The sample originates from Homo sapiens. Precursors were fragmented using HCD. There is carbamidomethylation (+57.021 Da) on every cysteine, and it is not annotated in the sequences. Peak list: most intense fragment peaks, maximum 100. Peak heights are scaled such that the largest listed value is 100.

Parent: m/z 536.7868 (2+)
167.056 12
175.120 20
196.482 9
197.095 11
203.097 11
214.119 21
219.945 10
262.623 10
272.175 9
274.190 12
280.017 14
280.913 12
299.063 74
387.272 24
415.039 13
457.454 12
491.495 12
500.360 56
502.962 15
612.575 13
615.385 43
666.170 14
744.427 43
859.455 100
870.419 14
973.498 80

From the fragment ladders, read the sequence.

Neutral mass 1071.559 Da (precursor m/z 536.7868, 2+).

In the y series, reading runs from the C-terminus and begins at water plus a proton (19.018):
y1 175.120: +156.102 = R
y2 274.190: +99.070 = V
y3 387.272: +113.082 = L/I
y4 500.360: +113.088 = L/I
y5 615.385: +115.025 = D
y6 744.427: +129.042 = E
y7 859.455: +115.028 = D
y8 973.498: +114.043 = N
Intact peptide (MH+) less the final y ion: 99.07 = V

Calculated mass 1071.556 Da; matched peptide VNDEDLLVR. The mass differences alone cannot distinguish L from I.

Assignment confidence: firm, 99%
Peak labels:
| m/z | ion |
|---|---|
| 175.120 | y1 |
| 197.095 | b2-NH3 |
| 214.119 | b2 |
| 274.190 | y2 |
| 387.272 | y3 |
| 500.360 | y4 |
| 615.385 | y5 |
| 744.427 | y6 |
| 859.455 | y7 |
| 973.498 | y8 |